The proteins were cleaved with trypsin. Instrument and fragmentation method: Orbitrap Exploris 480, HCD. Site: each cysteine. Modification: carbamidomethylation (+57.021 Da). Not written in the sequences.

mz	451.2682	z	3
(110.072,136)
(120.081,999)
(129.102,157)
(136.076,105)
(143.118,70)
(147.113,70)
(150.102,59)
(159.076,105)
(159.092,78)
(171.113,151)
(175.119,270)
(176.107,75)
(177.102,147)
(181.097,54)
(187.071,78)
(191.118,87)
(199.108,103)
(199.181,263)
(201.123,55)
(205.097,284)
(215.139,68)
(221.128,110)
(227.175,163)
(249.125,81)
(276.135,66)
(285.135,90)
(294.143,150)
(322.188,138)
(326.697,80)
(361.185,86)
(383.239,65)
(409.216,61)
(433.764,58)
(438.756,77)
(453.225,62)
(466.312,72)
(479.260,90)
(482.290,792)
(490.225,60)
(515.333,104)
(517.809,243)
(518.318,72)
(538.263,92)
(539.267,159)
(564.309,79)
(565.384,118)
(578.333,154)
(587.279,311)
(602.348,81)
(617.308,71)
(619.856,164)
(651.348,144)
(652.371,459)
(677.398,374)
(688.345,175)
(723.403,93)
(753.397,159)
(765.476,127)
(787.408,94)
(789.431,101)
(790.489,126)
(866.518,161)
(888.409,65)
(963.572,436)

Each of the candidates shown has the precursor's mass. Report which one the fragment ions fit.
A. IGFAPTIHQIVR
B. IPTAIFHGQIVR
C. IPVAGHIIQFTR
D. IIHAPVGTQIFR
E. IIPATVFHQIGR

Candidate A. Totals of matched b and y ions: 12 for A, 3 for B, 2 for C, 4 for D and 4 for E.

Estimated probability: 99%
Labelled peaks:
m/z 110.072: imm. H
m/z 120.081: imm. F
m/z 143.118: a2
m/z 171.113: b2
m/z 175.119: y1
m/z 276.135: internal GFA
m/z 326.697: y5²⁺
m/z 383.239: y6²⁺
m/z 433.764: y7²⁺
m/z 482.290: y8²⁺
m/z 515.333: y4
m/z 517.809: y9²⁺
m/z 619.856: y11²⁺
m/z 765.476: y6
m/z 866.518: y7
m/z 963.572: y8